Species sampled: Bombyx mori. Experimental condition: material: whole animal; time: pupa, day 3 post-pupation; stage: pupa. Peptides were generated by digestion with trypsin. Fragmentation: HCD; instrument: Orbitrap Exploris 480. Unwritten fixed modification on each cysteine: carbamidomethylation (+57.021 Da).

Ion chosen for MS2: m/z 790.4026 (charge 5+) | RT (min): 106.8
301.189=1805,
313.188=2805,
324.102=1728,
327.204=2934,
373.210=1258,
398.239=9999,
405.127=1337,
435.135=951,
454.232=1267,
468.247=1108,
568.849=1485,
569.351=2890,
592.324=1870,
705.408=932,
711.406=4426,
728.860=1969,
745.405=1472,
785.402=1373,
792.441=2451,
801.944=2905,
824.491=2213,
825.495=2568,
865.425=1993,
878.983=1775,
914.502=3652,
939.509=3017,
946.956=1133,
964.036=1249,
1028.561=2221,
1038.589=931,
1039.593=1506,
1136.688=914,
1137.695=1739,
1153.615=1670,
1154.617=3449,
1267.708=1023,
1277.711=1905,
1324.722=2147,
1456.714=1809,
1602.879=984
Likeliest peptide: NIVIAVGGRPHYPDIPGAVEYCISSDDIFSLGHPPGK (90%)
Elemental formula: C178H271N47O53S
Monoisotopic mass: 3946.9676 Da
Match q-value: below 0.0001
Precursor neutral mass: 3946.977 Da
Order not shown by the fragments: N1-V3, I4-Y12, P13-D14, P16-G17, S24-I28, G32-H33, P35-K37
Assignments: 398.239 -> y4, 914.502 -> b18(2+), 939.509 -> y9, 327.204 -> b3, 801.944 -> b15(2+), 792.441 -> y8, 1028.561 -> b20(2+), 865.425 -> y16(2+), 728.860 -> y14(2+), 1277.711 -> b12, 592.324 -> y6, 1456.714 -> y14, 301.189 -> y3, 878.983 -> b17(2+), 324.102 -> internal YC, 745.405 -> b14(2+), 785.402 -> y15(2+), 405.127 -> internal SSDD, 454.232 -> internal PGAVE, 964.036 -> b19(2+), 946.956 -> y17(2+), 1602.879 -> b15, 705.408 -> y7